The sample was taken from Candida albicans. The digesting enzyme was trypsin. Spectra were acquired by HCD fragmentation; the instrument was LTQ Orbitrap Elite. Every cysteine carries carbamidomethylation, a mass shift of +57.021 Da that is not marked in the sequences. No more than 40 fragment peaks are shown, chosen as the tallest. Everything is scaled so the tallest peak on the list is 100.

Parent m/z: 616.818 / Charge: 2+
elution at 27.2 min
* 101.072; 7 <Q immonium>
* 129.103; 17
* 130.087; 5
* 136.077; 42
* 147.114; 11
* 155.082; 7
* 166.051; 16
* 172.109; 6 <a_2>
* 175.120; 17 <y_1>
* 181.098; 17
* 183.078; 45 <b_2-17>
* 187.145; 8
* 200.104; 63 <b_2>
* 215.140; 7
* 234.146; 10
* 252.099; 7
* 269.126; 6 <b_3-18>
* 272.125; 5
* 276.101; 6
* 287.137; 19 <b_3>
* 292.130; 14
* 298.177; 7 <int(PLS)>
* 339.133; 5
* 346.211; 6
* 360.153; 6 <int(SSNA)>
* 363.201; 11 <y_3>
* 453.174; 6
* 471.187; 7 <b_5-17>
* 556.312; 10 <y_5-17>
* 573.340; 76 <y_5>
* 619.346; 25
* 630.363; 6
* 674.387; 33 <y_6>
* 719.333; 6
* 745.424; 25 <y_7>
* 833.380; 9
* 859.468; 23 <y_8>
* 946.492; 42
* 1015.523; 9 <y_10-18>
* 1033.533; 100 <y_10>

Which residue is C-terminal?
The residue is arginine (R).

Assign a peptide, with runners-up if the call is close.
1. AQSSNATPLSTR, probability 99%

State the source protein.
Protein transport protein Sec61 subunit beta (CAALFM_CR01490CA, A0A1D8PRY9), residues 29 to 40.

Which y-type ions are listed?
y1, y3, y5, y6, y7, y8 and y10.

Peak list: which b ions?
b2 and b3.

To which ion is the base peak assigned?
It is y_10 at m/z 1033.533: the last 10 residues (SSNATPLSTR), charge 1+.